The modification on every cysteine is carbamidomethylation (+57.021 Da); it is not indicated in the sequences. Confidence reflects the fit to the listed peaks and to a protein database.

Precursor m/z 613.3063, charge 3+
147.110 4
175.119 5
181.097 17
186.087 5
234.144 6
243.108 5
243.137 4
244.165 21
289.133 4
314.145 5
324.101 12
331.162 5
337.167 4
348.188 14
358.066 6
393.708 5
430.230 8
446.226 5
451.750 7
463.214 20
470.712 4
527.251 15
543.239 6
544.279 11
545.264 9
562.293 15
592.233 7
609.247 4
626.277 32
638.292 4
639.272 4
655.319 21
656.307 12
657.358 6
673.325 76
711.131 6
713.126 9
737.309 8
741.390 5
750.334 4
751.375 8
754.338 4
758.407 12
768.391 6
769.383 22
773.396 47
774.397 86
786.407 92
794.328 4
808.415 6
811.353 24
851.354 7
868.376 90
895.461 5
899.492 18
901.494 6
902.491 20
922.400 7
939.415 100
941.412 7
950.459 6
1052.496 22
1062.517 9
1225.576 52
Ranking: {"KNSNTQIIAGGQYDNSK": "near certain"}
Molecular formula: C76H124N24O29
Matched intensity: 58%
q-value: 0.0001
Protein: Multifunctional fusion protein (g.33760, A0A1B6GJ23)
Position in protein: 415-431
Neutral mass: 1836.897 Da
Assigned peaks: 147.110: y1, 186.087: internal-GQ, 234.144: y2, 243.108: internal-GGQ, 314.145: internal-AGGQ, 331.162: y3-NH3, 337.167: b6(2+), 348.188: y3, 393.708: b7(2+), 463.214: y4, 527.251: b5-H2O, 545.264: b5, 609.247: y5-NH3, 626.277: y5, 655.319: b6-H2O, 673.325: b6, 737.309: y6-NH3, 754.338: y6, 768.391: b7-H2O, 769.383: b7-NH3, 786.407: b7, 794.328: y7-NH3, 811.353: y7, 851.354: y8-NH3, 868.376: y8, 899.492: b8, 939.415: y9, 1052.496: y10

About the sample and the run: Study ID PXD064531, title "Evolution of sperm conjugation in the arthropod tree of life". Experimental condition: organism: Cuerna striata; material: spermatostyles (pooled from several males); extract: SDS-PAGE gel slice, in-gel tryptic digest; fraction: gel slice 3. The digestion used trypsin. Measurements were performed with Orbitrap Fusion Lumos as the instrument.